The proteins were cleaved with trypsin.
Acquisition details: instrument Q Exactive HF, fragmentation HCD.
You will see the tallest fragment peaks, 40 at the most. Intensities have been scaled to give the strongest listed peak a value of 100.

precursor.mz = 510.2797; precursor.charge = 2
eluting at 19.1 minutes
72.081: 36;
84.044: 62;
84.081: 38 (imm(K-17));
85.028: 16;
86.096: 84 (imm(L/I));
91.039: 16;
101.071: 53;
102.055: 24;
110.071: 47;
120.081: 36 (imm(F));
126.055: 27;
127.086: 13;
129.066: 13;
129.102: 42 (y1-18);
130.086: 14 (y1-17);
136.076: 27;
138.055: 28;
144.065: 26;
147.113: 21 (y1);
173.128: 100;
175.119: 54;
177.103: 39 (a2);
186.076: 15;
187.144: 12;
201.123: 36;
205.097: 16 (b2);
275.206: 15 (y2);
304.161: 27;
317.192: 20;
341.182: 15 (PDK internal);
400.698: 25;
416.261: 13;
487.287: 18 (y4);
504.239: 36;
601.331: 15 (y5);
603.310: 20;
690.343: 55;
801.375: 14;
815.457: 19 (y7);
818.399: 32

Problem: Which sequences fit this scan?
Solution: GFTLNPDKK (99%)

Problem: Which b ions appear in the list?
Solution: b2.

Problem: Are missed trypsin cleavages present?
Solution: 1, located after K8.

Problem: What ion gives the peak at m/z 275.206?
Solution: You are looking at y2 at m/z 275.206, which corresponds to the last 2 residues (KK), charge 1+.